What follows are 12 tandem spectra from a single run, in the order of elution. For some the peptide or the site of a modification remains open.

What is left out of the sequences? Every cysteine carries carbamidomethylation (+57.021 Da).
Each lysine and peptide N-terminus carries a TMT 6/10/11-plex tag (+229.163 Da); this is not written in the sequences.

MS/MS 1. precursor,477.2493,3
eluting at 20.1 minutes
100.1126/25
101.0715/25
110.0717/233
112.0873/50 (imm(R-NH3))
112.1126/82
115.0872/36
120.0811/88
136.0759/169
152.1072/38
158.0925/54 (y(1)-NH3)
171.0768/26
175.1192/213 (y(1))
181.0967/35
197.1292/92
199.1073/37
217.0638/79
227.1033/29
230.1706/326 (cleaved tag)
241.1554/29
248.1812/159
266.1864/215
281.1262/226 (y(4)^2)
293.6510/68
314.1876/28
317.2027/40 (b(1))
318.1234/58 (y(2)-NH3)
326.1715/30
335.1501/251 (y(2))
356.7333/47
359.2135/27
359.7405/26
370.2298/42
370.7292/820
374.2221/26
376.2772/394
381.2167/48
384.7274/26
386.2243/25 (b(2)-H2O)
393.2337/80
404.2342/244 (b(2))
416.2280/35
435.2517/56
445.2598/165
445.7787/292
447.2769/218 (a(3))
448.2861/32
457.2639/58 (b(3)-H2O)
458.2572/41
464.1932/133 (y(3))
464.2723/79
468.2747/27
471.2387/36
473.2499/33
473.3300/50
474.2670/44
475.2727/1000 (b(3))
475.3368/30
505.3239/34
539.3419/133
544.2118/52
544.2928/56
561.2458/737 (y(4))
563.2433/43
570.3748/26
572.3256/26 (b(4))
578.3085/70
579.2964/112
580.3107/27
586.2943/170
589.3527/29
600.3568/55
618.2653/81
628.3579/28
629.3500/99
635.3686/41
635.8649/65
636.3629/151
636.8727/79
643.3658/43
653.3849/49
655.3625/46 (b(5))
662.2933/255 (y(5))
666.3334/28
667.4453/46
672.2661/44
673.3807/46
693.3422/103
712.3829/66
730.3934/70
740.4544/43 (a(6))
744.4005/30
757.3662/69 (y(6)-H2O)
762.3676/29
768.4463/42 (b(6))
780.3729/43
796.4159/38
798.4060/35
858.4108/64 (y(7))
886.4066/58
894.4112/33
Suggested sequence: SSAPT[Dehydrated]ITPECR
ID confidence: 0.55
Other candidates: anything else 0.45

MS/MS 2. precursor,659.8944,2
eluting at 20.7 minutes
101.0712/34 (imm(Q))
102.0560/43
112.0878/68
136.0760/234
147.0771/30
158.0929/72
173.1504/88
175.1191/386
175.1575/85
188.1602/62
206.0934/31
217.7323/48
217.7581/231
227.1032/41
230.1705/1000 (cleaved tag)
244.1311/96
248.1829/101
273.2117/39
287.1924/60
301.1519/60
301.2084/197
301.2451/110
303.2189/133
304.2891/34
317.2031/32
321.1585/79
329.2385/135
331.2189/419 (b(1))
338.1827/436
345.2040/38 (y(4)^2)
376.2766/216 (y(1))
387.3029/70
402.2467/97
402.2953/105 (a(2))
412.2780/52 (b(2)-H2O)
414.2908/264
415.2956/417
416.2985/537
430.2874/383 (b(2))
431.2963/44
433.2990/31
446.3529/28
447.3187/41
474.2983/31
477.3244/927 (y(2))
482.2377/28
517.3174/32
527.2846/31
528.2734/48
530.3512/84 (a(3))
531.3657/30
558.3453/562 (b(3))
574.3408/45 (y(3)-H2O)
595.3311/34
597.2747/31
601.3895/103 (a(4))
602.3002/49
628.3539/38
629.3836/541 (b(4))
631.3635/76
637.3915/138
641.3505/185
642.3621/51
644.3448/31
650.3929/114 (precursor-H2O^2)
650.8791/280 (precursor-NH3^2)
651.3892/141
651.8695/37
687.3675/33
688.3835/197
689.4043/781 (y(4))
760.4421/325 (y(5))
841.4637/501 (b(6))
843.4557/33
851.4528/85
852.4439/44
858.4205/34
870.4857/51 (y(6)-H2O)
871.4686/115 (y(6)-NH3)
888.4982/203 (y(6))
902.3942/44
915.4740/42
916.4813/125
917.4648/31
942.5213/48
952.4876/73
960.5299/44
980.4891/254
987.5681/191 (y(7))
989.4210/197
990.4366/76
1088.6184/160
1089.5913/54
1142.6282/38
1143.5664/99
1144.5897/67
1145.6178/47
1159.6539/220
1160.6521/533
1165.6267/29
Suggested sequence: TVQAPDTK via the M+1 peak
ID confidence: 0.99
Other candidates: -

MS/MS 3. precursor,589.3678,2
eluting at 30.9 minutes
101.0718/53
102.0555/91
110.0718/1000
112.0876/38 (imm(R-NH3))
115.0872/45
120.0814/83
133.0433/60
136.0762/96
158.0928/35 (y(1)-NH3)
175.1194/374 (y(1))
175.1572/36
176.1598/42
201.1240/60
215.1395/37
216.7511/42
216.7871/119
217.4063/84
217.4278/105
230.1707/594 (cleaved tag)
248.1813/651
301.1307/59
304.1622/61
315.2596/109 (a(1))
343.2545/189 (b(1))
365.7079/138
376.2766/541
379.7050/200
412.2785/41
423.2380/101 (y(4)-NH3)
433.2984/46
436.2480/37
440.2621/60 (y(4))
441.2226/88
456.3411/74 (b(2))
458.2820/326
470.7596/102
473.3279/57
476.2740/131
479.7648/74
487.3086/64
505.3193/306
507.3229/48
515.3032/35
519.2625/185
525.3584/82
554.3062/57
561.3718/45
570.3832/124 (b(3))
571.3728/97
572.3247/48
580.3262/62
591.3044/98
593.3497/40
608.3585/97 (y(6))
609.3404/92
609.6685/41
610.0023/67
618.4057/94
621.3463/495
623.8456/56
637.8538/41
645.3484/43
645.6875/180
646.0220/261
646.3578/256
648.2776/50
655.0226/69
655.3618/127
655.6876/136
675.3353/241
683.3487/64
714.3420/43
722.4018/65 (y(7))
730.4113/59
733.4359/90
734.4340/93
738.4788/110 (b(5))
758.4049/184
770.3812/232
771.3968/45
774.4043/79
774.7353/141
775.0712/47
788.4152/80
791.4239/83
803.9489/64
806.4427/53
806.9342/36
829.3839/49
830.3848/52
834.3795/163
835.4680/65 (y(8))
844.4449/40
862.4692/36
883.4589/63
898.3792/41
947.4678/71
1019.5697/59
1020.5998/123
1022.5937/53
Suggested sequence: LLNPAPPAR
ID confidence: 0.55
Other candidates: anything else 0.45

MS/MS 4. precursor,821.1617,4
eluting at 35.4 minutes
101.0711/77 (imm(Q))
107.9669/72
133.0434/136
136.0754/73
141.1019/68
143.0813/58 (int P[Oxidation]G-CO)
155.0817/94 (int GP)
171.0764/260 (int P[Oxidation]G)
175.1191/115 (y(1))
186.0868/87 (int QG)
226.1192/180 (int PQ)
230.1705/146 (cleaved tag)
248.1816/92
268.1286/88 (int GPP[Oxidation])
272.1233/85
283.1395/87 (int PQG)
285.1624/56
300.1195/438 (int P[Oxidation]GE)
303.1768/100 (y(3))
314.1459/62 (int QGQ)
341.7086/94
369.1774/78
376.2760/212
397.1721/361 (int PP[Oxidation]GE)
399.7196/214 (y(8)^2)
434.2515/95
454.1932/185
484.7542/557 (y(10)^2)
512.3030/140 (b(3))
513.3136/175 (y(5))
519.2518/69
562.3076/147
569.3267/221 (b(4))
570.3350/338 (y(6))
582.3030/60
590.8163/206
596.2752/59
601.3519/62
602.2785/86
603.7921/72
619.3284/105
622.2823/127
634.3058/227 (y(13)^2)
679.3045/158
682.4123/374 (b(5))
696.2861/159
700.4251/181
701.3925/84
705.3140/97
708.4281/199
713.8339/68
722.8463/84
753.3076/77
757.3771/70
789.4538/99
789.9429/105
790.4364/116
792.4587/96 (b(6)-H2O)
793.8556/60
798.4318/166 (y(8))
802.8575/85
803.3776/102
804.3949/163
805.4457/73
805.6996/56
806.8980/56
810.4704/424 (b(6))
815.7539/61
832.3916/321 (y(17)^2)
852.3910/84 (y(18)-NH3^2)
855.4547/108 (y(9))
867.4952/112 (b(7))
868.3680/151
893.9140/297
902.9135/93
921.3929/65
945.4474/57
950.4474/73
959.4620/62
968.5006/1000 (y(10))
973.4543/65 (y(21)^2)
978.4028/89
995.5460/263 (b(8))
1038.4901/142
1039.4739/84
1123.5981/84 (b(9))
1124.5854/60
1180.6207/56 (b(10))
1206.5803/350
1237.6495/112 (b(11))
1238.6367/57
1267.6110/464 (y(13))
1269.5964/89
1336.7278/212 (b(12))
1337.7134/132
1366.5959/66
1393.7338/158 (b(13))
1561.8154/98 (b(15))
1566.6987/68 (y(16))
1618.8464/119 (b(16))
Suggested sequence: GPQGLQGQQGGVGPAGPP[Oxidation]GEP[Oxidation]GEP[Oxidation]GPMGPIGAR
ID confidence: 0.70
Other candidates: anything else 0.30

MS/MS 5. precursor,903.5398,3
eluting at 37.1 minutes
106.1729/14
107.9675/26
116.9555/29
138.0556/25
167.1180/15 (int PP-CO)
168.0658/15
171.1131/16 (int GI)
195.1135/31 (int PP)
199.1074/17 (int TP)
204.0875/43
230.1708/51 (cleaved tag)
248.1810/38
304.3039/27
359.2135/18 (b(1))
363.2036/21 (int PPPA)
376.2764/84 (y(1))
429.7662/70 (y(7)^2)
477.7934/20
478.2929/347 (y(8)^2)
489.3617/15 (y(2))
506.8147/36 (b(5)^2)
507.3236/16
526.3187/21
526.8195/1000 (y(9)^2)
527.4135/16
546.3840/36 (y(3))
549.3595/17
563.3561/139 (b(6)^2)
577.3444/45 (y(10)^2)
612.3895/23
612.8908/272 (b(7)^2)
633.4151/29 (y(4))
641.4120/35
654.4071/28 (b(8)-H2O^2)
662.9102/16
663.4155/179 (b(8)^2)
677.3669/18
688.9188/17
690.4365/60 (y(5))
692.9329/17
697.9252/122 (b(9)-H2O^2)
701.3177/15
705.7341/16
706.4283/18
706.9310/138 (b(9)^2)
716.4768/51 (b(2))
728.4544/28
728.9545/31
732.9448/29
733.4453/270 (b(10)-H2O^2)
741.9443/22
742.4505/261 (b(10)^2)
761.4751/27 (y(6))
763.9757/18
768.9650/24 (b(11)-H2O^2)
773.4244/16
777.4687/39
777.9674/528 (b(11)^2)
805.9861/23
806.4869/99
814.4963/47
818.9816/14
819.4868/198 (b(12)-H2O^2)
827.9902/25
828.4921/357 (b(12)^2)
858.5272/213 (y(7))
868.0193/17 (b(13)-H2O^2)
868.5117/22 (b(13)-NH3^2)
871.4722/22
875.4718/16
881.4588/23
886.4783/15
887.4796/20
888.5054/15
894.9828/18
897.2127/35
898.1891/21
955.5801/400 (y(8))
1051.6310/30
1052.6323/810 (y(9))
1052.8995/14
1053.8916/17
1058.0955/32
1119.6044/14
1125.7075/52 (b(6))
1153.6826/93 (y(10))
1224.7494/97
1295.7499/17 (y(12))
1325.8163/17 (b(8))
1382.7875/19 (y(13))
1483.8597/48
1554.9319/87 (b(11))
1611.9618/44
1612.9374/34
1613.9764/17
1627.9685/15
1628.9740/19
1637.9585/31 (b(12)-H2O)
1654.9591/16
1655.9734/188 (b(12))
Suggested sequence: EKPQALVTSAATPPPAGSGIK via the M+1 peak
ID confidence: 0.99
Other candidates: -

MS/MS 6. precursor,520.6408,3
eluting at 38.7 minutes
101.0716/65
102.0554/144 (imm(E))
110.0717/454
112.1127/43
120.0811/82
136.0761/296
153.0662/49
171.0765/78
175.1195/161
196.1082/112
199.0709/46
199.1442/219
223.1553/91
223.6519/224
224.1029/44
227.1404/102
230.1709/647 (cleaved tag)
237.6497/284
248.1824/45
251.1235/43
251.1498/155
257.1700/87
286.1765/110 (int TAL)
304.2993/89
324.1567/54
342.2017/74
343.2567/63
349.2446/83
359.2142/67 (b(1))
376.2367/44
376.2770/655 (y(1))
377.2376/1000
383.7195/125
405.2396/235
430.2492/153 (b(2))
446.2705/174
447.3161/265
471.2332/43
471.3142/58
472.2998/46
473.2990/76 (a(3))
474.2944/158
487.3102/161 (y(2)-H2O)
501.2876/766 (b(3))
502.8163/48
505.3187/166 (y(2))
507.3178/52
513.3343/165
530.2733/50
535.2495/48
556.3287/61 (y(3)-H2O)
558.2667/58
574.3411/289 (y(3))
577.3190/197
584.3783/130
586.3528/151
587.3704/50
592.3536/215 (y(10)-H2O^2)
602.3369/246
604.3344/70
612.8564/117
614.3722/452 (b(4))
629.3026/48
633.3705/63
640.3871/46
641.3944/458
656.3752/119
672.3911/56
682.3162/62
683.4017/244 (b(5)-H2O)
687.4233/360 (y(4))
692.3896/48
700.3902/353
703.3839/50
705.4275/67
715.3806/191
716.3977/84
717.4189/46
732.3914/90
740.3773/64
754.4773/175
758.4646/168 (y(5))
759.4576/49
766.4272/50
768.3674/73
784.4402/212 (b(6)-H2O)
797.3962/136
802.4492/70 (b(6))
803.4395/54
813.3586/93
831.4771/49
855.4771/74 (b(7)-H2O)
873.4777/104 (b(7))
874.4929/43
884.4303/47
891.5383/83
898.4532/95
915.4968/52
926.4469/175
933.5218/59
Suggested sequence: EAALSTALS[Dehydrated]EK
ID confidence: 0.85
Other candidates: anything else 0.15

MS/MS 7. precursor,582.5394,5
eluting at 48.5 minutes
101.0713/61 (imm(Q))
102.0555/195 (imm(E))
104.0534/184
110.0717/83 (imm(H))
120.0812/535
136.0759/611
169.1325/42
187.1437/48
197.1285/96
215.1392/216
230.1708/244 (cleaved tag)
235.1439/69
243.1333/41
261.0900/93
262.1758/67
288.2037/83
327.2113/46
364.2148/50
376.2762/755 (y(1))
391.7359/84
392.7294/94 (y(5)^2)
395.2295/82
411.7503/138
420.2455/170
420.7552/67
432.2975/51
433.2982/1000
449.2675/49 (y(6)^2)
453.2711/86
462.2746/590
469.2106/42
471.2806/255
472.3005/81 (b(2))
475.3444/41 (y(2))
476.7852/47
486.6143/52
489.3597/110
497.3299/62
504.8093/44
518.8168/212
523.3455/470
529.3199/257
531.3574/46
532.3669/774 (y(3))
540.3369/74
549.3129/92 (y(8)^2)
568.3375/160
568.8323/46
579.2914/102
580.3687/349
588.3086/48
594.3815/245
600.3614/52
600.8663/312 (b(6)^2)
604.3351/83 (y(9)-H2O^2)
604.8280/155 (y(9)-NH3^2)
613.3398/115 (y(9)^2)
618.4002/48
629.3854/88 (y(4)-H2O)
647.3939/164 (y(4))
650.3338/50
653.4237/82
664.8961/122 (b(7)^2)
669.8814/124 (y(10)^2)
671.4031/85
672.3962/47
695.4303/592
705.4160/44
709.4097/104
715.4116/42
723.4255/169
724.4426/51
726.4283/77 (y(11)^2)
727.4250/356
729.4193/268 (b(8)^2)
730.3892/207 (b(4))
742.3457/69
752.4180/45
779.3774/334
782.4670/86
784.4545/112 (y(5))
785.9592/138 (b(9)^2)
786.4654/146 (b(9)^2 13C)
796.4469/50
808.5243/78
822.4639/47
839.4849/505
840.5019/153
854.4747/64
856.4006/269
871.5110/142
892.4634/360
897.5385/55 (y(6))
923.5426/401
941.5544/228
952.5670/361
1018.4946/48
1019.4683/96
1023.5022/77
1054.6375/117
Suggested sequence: EIEELKQELIQAEIHN[Deamidated]GVK
ID confidence: 0.99
Other candidates: -

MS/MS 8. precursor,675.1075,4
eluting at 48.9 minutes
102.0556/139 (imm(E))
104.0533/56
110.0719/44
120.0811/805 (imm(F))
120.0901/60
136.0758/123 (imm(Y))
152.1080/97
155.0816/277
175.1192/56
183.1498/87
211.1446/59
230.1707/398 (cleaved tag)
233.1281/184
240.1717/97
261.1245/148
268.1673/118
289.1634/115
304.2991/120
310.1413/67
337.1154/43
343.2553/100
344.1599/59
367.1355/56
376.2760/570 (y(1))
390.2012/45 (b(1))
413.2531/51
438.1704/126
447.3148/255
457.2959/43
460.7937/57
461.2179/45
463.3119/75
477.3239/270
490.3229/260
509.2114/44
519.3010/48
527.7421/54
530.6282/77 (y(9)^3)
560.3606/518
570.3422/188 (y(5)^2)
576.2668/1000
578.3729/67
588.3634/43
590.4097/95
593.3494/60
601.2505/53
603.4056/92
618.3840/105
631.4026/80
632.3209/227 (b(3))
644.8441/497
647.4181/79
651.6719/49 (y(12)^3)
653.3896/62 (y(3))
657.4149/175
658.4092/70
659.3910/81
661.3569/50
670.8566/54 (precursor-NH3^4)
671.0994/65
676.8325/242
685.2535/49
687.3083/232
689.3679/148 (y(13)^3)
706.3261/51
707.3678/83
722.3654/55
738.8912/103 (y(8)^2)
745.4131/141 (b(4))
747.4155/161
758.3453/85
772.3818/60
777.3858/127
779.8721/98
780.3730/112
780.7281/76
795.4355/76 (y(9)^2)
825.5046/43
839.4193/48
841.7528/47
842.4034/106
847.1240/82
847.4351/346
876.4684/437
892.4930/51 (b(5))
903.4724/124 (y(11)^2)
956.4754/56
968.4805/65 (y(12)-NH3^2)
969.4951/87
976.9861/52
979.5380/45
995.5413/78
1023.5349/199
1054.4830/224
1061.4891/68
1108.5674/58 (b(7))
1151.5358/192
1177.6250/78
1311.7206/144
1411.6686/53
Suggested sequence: CLELFSELAEDKENYK + a sodium ion in place of a proton (+21.982 Da) (site open)
ID confidence: 0.90
Other candidates: -

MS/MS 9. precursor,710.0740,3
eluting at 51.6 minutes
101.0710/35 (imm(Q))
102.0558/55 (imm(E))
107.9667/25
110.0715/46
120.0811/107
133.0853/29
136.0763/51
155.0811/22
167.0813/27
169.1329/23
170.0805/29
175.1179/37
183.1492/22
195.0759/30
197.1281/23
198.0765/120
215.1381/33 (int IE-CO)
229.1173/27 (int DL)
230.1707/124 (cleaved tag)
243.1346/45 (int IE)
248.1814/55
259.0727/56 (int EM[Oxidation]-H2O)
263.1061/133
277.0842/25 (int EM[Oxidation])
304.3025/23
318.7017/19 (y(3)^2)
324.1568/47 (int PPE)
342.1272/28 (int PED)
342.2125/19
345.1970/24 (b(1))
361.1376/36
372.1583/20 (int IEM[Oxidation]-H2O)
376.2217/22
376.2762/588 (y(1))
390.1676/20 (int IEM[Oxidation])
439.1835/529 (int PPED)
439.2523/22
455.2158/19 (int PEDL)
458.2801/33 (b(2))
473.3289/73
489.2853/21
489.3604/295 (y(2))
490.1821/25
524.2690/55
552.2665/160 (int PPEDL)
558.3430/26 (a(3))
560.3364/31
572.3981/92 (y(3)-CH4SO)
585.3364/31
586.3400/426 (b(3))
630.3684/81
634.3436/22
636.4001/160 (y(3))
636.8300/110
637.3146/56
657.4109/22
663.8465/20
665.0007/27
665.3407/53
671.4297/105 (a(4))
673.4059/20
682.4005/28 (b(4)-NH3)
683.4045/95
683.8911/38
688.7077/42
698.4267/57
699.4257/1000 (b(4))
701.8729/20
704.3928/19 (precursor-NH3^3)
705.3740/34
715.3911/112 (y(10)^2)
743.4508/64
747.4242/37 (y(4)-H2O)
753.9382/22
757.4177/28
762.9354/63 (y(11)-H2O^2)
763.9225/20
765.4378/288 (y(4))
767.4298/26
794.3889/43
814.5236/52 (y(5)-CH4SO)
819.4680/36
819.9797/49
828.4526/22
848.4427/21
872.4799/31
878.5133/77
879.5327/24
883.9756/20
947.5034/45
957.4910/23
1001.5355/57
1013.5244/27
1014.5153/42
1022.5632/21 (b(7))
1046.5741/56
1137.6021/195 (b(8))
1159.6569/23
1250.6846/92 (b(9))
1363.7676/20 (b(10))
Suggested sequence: N[Deamidated]LQIPPEDLIEM[Oxidation]LK
ID confidence: 0.99
Other candidates: -

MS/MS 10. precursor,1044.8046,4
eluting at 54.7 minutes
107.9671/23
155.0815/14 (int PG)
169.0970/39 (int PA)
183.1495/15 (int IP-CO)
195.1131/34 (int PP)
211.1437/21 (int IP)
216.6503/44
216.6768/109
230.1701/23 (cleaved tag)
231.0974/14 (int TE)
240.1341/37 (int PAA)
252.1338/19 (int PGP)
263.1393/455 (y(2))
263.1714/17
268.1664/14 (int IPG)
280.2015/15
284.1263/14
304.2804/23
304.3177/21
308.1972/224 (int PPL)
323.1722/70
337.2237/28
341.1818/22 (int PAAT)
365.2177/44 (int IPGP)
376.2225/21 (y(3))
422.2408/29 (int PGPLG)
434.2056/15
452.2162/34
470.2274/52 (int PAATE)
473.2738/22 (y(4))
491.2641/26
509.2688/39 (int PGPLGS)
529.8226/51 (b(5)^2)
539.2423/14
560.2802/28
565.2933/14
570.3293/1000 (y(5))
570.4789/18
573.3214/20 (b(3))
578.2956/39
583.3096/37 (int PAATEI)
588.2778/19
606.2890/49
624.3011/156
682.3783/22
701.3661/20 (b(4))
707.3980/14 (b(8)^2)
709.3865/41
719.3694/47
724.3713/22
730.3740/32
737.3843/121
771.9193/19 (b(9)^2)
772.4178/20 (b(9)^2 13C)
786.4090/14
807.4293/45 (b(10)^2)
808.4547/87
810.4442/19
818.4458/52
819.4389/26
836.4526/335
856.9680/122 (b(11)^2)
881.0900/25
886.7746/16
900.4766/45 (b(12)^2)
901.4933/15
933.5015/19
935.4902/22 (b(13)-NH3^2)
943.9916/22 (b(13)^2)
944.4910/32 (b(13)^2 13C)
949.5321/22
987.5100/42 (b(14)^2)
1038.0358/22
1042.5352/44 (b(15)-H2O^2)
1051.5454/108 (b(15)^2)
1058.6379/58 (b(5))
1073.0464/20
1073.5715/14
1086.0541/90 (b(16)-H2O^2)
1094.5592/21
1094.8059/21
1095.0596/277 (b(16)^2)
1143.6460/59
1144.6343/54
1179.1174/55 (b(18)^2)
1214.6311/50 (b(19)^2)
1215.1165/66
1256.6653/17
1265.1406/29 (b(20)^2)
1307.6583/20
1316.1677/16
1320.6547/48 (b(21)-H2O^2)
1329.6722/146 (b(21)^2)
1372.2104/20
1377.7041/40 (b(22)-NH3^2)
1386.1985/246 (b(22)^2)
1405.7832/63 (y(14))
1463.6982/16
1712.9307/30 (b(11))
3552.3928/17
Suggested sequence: SQQQKPEEEAVSSSQSPAATEIPGPLGSDLVPPLPF
ID confidence: 0.99
Other candidates: -

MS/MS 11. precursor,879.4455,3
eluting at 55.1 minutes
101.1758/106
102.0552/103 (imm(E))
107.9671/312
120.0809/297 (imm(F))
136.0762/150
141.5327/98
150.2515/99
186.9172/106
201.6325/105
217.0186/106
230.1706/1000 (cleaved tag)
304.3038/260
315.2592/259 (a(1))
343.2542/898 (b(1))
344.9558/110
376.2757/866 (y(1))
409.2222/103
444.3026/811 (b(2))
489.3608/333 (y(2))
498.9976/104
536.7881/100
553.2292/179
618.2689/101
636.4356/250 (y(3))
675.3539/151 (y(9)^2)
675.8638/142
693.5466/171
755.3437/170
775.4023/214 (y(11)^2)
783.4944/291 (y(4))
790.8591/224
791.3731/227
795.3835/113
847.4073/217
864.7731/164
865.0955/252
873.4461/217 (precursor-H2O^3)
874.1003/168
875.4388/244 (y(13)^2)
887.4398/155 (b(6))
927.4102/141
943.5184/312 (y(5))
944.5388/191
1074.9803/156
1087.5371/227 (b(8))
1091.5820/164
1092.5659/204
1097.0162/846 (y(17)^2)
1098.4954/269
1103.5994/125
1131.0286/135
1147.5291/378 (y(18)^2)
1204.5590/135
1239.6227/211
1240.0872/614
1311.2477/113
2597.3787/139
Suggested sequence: LTPGCEAEAEAEAICFFIK with a sodium ion in place of a proton (+21.982 Da) (unlocalised)
ID confidence: 0.90
Other candidates: -

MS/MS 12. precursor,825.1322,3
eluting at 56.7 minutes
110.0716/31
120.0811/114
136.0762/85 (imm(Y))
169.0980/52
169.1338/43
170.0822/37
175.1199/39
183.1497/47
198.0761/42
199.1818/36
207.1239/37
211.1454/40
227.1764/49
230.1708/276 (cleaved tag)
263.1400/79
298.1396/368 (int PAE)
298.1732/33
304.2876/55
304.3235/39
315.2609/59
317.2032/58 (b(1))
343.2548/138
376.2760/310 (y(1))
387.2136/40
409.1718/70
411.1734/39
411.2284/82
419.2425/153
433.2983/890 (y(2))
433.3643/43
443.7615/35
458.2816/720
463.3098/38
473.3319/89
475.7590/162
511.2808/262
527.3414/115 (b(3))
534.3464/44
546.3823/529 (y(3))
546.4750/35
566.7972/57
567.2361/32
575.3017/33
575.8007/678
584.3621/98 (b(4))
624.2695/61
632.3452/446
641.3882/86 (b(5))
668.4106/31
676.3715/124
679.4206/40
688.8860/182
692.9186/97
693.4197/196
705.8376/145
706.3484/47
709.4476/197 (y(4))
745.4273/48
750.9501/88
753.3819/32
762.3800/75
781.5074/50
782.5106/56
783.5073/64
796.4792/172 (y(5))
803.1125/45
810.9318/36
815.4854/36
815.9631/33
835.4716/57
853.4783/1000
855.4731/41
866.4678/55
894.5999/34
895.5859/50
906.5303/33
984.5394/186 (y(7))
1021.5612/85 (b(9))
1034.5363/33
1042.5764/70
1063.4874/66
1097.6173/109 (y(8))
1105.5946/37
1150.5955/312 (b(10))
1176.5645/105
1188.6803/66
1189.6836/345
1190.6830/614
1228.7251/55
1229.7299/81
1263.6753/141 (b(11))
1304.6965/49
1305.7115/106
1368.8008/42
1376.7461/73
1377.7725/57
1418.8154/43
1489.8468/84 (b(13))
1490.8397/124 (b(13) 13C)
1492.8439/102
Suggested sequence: SPLGGPDPAELLLMGSYLGK
ID confidence: 0.99
Other candidates: -

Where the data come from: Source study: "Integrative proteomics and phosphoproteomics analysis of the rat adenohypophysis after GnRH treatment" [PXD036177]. Taxonomy: Rattus norvegicus. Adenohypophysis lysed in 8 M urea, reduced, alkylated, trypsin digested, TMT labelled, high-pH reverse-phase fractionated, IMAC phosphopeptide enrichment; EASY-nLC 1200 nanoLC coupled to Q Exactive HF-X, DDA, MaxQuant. Experimental condition: material: adenohypophysis; multiplexed conditions: negative control and GnRH (gonadorelin) treated. Proteolysis was carried out with trypsin. Fragmented by HCD.